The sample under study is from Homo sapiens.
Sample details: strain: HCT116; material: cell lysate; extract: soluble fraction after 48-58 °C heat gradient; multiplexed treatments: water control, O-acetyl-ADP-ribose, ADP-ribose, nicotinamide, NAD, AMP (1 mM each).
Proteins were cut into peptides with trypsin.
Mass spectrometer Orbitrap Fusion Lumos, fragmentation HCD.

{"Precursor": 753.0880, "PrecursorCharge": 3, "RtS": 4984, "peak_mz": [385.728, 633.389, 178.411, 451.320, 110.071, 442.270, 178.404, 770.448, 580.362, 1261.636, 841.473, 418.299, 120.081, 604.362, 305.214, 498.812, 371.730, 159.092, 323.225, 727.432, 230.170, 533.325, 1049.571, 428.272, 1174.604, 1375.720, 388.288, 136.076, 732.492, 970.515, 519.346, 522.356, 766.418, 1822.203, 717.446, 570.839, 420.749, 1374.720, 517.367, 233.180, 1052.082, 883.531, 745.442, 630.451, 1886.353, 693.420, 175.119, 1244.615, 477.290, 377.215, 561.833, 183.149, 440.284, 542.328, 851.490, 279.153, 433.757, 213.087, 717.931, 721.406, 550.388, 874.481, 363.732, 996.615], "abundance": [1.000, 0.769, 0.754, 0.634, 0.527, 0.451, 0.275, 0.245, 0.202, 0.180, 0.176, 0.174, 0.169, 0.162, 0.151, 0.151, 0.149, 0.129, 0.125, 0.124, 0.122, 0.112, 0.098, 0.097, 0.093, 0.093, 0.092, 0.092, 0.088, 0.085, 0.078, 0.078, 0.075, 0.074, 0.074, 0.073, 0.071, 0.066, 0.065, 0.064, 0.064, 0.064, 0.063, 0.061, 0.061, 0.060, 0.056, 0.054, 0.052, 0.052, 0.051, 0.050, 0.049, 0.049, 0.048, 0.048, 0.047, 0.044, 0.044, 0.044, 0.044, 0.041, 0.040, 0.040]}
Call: [TMTpro]-TLNHLISGFENFEK[TMTpro]
ID confidence: 0.98
Other possibilities: none
Formula: C91[13C]14H163N21[15N]4O29
Monoisotopic mass: 2256.2400 Da
Precursor mass error: +1.0 ppm
Intensity explained: 61%
Backbone bonds with an ion: 12 of 13
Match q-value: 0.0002
Measured neutral mass: 2256.242 Da
Order not shown by the fragments: T1-L2
Interpreted peaks: 110.07 imm. H | 120.08 imm. F | 305.21 cleaved tag | 377.22 b4-NH3++ | 385.73 b4++ | 433.76 b5-NH3++ | 442.27 b5++ | 451.32 y1 | 498.81 b6++ | 519.35 b2 | 533.33 b7-H2O++ | 542.33 b7++ | 561.83 b8-H2O++ | 570.84 b8++ | 580.36 y2 | 633.39 b3 | 727.43 y3 | 770.45 b4 | 841.47 y4 | 883.53 b5 | 970.52 y5 | 996.62 b6 | 1174.60 y7 | 1244.62 y8-NH3 | 1261.64 y8 | 1374.72 y9 | 1375.72 y9 iso1